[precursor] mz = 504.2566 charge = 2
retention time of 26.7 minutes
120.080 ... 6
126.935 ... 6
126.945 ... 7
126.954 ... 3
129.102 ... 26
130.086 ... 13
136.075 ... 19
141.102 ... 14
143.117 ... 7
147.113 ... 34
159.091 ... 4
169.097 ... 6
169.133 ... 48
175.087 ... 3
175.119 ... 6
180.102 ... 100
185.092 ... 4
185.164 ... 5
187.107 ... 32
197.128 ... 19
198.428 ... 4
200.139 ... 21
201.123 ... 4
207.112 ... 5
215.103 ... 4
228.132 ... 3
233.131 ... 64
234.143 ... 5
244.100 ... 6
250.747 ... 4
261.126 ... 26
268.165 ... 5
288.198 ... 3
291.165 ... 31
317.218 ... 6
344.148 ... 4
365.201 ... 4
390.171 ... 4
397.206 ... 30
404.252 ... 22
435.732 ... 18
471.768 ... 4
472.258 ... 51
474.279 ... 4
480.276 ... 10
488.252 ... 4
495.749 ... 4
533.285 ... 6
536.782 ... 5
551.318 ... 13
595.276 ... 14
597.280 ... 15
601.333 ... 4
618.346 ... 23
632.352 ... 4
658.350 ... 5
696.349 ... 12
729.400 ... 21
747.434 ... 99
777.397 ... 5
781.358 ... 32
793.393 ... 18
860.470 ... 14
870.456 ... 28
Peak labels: a2 (233.131) | p-CH4SO++ (472.258) | y1 (147.113) | y3 (291.165) | y1-H2O (129.102) | b2 (261.126) | y6 (618.346) | y4 (404.252) | b2-CH4SO (197.128) | y8 (860.470) | y1-NH3 (130.086) | y2 (234.143) | b3 (390.171) | internal EDV (344.148) | p-NH3++ (495.749)
Peptide candidates:
* M[+15.9949]LEDVLGSK [99%]
Modifications: oxidation on M1
Elemental formula: C42H74N10O16S
Error: -1.8 ppm
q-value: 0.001
Protein's organism: Stylophora pistillata
Residues whose order the peaks leave open: D4-V5

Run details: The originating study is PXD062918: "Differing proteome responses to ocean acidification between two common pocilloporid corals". The sample under study is from Stylophora pistillata. Sample conditions: material: whole body tissue; treatment: seawater pCO2 ~940 ppm; time: 62 days; medium: seawater at 28 C; method: Q Exactive HF, label-free. The proteins underwent trypsin digestion. These are HCD spectra.